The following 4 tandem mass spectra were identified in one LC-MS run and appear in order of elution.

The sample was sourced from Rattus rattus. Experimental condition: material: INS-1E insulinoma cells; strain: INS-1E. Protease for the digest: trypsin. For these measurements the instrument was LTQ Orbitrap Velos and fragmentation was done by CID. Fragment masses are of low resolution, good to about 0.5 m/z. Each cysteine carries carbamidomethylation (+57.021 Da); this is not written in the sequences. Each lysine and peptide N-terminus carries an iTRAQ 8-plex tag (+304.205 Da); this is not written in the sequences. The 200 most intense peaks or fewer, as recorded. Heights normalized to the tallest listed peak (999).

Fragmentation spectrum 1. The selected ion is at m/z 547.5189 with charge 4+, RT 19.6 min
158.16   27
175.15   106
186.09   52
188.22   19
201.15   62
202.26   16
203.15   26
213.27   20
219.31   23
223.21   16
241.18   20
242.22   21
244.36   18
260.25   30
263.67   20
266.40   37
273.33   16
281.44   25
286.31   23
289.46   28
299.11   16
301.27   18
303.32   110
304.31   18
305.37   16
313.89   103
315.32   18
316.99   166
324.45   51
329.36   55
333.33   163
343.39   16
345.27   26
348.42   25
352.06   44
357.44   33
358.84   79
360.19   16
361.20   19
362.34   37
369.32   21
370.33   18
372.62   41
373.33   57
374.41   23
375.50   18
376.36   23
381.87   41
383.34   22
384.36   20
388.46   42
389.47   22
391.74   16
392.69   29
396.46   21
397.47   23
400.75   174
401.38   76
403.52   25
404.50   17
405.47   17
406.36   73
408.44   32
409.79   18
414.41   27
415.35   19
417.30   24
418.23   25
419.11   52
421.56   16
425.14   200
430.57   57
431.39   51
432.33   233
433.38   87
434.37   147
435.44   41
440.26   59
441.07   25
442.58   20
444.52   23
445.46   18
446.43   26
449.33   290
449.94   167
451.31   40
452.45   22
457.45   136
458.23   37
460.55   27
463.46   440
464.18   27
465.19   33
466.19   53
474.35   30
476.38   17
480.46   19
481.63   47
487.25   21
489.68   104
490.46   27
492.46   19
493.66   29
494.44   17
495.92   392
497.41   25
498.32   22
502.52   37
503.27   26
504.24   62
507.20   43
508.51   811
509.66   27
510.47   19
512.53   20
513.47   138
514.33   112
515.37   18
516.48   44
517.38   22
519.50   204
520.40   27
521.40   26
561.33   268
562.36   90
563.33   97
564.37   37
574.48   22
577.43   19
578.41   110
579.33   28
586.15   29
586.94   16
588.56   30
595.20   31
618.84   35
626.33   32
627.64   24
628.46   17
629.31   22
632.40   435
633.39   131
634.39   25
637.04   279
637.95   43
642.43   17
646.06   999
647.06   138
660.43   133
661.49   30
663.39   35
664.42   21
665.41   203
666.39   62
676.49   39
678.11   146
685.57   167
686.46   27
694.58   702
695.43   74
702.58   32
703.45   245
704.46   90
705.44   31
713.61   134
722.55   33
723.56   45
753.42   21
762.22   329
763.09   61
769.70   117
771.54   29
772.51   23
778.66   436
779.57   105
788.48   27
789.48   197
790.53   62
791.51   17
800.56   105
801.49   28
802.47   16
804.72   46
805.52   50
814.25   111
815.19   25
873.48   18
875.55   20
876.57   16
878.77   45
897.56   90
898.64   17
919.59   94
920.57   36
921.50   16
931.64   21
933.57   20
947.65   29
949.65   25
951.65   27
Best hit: TGDSPAGREDPPAAEEQR [secure, 99%]
Theoretical neutral mass: 2186.0507 Da | Neutral mass: 2186.046 Da
Fragment ions: b10++ = 646.06 | y14+++ = 508.51 | b11++ = 694.58 | b2+ = 463.46 | b13++ = 778.66 | y5+ = 632.40 | y14++ = 762.22 | y8++ = 449.33 | b10-H2O++ = 637.04 | y4+ = 561.33 | y6+ = 703.45 | y3+ = 432.33 | b4+ = 665.41 | y7++ = 400.75 | b11-H2O++ = 685.57 | y12++ = 678.11 | y13++ = 713.61 | y5+ isotope = 633.39 | b13-H2O++ = 769.70 | b14++ = 814.25 | b3+ = 578.41 | y2+ = 303.32 | y1+ = 175.15 | y7+ = 800.56 | y4+ isotope = 562.36 | y8+ = 897.56 | y6+ isotope = 704.46 | y3+ isotope = 433.38 | b1+ = 406.36 | b4+ isotope = 666.39 | y7+ isotope = 801.49 | b3+ isotope = 579.33 | y8+ isotope = 898.64

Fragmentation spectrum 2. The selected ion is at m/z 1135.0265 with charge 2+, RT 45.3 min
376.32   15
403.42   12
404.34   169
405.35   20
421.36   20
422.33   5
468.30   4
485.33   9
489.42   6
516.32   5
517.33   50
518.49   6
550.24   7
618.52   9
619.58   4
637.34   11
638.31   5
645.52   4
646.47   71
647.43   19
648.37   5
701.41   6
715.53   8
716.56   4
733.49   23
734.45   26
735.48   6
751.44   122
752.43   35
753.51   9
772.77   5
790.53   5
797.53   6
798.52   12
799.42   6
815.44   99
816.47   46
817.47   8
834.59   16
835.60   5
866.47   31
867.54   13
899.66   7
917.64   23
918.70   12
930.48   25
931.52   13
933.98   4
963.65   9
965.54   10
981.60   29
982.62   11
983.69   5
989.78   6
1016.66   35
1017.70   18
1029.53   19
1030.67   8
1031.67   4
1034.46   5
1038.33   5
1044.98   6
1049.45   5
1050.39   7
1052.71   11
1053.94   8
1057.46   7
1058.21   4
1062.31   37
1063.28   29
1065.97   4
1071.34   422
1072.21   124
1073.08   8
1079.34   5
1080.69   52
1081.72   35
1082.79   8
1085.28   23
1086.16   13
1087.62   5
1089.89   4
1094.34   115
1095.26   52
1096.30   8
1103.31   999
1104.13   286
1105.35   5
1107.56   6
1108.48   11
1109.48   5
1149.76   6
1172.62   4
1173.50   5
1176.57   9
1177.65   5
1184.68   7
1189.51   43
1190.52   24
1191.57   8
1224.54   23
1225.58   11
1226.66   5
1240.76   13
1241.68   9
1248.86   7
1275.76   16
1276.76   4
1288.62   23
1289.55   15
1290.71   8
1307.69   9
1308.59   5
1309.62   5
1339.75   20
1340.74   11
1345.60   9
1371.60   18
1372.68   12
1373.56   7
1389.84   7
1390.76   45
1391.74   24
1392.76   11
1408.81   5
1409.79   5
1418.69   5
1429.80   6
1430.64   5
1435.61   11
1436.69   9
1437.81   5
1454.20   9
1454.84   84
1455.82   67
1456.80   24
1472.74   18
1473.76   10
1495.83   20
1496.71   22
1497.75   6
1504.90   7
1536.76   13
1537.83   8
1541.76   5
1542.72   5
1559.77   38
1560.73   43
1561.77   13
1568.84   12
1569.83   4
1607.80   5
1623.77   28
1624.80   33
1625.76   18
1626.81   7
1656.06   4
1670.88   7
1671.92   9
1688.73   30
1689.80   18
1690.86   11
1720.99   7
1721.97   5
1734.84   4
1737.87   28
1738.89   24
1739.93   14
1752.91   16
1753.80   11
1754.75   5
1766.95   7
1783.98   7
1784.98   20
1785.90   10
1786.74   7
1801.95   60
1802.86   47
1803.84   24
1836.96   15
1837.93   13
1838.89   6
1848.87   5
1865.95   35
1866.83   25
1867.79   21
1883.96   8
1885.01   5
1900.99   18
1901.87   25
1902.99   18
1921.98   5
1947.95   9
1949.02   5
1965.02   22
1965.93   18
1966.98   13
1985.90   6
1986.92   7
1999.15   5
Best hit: VLESTM(ox)VCVDNSEYM(ox)R [secure, 99%]
Theoretical neutral mass: 2268.0379 Da | Neutral mass: 2268.038 Da
Fragment ions: b1+ = 404.34 | y6+ = 815.44 | b10+ = 1454.84 | b3+ = 646.47 | b10+ isotope = 1455.82 | b7+ = 1080.69 | b2+ = 517.33 | y9+ = 1189.51 | b7+ isotope = 1081.72 | y15+ = 1865.95 | y13+ isotope = 1624.80 | b6+ = 981.60 | y13+ = 1623.77 | y15+ isotope = 1866.83 | y7+ = 930.48 | y9+ isotope = 1190.52 | y10+ = 1288.62 | b4+ = 733.49 | b9+ = 1339.75 | b13+ = 1784.98 | b1+ isotope = 405.35 | b3+ isotope = 647.43 | y10+ isotope = 1289.55 | y7+ isotope = 931.52 | b9+ isotope = 1340.74 | b6+ isotope = 982.62 | b13+ isotope = 1785.90 | b2+ isotope = 518.49

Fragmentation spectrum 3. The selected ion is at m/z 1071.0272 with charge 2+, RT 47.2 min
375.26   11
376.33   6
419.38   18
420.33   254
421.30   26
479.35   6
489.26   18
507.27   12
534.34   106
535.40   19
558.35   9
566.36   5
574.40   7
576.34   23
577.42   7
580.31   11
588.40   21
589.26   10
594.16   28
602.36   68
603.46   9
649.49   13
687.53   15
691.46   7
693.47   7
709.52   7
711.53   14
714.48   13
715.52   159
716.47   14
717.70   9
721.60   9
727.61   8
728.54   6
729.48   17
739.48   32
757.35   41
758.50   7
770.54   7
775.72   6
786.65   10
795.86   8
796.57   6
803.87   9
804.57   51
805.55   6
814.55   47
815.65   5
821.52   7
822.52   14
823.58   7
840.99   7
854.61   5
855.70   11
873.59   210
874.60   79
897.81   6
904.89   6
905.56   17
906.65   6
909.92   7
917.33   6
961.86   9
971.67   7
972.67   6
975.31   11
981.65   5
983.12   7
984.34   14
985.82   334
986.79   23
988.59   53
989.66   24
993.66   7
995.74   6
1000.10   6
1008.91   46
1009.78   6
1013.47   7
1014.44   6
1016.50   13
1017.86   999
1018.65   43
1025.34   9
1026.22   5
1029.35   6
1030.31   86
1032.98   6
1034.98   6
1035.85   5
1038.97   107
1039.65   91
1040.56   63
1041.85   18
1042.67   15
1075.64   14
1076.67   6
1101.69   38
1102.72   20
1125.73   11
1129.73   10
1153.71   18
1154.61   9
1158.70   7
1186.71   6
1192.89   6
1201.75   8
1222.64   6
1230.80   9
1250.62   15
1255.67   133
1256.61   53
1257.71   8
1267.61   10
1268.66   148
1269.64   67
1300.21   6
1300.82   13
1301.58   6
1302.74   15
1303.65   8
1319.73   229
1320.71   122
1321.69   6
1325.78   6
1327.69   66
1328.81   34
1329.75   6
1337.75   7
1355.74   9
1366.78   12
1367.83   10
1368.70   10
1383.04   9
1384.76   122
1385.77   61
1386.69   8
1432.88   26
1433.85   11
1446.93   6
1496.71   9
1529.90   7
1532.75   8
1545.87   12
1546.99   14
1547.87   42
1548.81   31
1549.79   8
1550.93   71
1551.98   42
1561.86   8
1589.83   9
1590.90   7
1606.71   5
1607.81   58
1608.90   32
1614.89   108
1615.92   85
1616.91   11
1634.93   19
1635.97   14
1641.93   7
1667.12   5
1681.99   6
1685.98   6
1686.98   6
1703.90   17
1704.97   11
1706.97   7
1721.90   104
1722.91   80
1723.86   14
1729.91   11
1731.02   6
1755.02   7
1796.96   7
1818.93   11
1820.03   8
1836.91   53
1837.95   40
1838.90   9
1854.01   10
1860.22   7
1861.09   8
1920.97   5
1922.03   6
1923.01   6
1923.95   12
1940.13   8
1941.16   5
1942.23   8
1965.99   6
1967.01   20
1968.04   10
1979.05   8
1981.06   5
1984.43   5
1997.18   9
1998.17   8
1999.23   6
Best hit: DSSYGPEIDSHDFVLR [secure, 99%]
Theoretical neutral mass: 2140.0380 Da | Neutral mass: 2140.040 Da
Fragment ions: b1+ = 420.33 | y7+ = 873.59 | b9+ = 1268.66 | y12+ = 1384.76 | y4+ = 534.34 | y15+ = 1721.90 | y15+ isotope = 1722.91 | y7+ isotope = 874.60 | b9+ isotope = 1269.64 | b7+ = 1040.56 | y12+ isotope = 1385.77 | b12+ = 1607.81 | y8+ = 988.59 | b14-NH3+ = 1836.91 | b12++ = 804.57 | b5+ = 814.55 | y13+ = 1547.87 | b4+ = 757.35 | b14-NH3+ isotope = 1837.95 | y9+ = 1101.69 | b4-H2O+ = 739.48 | b12+ isotope = 1608.90 | y13+ isotope = 1548.81 | b1+ isotope = 421.30 | y8+ isotope = 989.66 | b3-H2O+ = 576.34 | y9+ isotope = 1102.72 | y4+ isotope = 535.40 | b4+ isotope = 758.50 | b3-H2O+ isotope = 577.42 | b5+ isotope = 815.65

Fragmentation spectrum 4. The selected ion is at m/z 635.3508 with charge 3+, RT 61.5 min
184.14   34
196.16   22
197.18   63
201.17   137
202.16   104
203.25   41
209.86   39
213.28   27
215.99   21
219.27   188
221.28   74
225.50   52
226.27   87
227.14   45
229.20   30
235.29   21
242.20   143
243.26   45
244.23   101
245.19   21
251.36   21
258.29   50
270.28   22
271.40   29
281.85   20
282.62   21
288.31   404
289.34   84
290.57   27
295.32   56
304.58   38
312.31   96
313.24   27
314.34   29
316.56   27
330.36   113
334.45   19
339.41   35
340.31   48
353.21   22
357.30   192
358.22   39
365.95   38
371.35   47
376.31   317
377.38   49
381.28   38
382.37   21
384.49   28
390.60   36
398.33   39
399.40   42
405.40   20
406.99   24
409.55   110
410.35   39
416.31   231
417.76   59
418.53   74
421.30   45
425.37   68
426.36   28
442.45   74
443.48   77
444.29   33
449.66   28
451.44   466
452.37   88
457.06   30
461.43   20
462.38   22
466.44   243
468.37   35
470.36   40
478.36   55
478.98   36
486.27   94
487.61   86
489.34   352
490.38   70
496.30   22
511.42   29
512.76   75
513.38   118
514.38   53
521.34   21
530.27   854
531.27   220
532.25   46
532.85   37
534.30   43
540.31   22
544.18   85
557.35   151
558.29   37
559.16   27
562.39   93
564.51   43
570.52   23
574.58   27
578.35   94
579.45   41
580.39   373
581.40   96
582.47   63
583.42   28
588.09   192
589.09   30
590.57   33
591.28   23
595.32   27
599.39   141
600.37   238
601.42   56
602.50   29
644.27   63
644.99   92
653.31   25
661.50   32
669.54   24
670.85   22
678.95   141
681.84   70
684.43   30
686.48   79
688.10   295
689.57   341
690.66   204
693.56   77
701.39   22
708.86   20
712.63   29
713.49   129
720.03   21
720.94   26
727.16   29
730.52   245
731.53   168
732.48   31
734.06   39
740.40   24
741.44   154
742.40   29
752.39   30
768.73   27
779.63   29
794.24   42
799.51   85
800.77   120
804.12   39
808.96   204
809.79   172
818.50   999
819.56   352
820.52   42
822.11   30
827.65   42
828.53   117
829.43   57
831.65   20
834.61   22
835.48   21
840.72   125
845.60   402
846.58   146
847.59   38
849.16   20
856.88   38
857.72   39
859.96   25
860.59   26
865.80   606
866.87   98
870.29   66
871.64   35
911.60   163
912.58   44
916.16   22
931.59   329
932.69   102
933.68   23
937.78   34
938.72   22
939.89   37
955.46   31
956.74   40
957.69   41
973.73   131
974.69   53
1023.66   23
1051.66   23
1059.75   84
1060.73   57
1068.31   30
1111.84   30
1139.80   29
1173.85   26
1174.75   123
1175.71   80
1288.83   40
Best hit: ALEAELQDLSNQLR [secure, 99%]
Theoretical neutral mass: 1903.0318 Da | Neutral mass: 1903.031 Da
Fragment ions: b5+ = 818.50 | y4+ = 530.27 | b13++ = 865.80 | y2+ = 288.31 | y7+ = 845.60 | b5+ isotope = 819.56 | b2+ = 489.34 | b4+ = 689.57 | b6+ = 931.59 | b1+ = 376.31 | b10++ = 688.10 | y6+ = 730.52 | b3-H2O+ or y5-NH3+ = 600.37 | y3+ = 416.31 | y4+ isotope = 531.27 | b12++ = 808.96 | b8++ = 588.09 | y7+ isotope = 846.58 | y5-H2O+ or y10-H2O++ = 599.39 | b10-H2O++ = 678.95 | y6-NH3+ = 713.49 | b8+ = 1174.75 | b6+ isotope = 932.69 | y8++ = 487.61 | y9++ = 544.18 | b7+ = 1059.75 | b8+ isotope = 1175.71 | b2+ isotope = 490.38 | b7+ isotope = 1060.73 | b1+ isotope = 377.38 | a2+ = 461.43